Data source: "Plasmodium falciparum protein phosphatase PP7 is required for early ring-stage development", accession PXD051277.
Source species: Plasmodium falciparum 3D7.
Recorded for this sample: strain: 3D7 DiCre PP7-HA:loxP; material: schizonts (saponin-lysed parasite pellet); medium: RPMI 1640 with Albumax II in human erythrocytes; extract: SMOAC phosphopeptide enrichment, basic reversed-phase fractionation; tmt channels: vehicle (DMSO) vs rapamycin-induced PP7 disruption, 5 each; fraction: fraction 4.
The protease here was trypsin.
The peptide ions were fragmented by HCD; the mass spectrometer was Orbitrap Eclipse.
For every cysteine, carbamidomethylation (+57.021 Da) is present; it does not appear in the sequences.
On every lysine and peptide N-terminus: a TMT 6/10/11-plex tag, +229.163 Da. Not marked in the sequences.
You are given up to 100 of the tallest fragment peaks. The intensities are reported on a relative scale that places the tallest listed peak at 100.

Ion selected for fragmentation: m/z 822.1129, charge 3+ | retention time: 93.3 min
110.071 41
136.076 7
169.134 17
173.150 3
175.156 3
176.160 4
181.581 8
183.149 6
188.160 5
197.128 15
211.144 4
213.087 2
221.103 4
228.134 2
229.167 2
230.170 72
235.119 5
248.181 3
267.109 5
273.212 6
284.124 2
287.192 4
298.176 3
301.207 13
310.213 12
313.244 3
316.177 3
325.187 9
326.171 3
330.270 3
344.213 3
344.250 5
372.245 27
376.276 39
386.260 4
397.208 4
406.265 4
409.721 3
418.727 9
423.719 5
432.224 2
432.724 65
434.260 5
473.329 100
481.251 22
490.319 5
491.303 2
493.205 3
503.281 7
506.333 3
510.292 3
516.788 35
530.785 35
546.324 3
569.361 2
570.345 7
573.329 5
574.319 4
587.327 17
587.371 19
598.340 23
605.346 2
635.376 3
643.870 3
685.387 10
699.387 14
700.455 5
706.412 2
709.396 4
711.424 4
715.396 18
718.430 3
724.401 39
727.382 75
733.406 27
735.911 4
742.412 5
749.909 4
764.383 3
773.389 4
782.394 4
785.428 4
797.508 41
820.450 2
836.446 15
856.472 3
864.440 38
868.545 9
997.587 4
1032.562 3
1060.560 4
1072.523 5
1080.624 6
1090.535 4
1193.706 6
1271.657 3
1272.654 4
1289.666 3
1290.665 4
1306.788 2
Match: AAPEEHPVLLT(ph)EAPLNPK
Estimated confidence: 99%
Competing matches: none
Mods: phosphorylation on T11 | Precursor mass error: -0.5 ppm | Bonds covered: 16 of 17 | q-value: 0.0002 | From protein: Actin-1 (ACT1, Q8I4X0) | Location: 97-114 | Organism: Plasmodium falciparum | Residues the ladder does not order: P3-E4
Annotation:
110.071  Imm-H
169.134  int PV-CO
183.149  int PL-CO
197.128  int PV
211.144  int PL
228.134  int LN
230.170  tag ion
235.119  int HP
267.109  int EH
273.212  a_1
301.207  b_1
310.213  int PVL
325.187  int PLN
344.250  a_2
372.245  b_2
376.276  y_1
423.719  b_6-H2O++
432.724  b_6++
473.329  y_2
481.251  b_7++
493.205  int PEEH
530.785  b_8++
569.361  y_3-H2O
570.345  y_3-NH3
587.327  b_9++
587.371  y_3
598.340  b_4
643.870  b_10++
685.387  b_11-H3PO4++
699.387  a_5
700.455  y_4
727.382  b_5
749.909  b_12-H3PO4++
785.428  b_13-H3PO4++
797.508  y_5
836.446  a_6
864.440  b_6
868.545  y_6
997.587  y_7
1032.562  a_8
1060.560  b_8
1080.624  y_8-H3PO4
1193.706  y_9-H3PO4
1306.788  y_10-H3PO4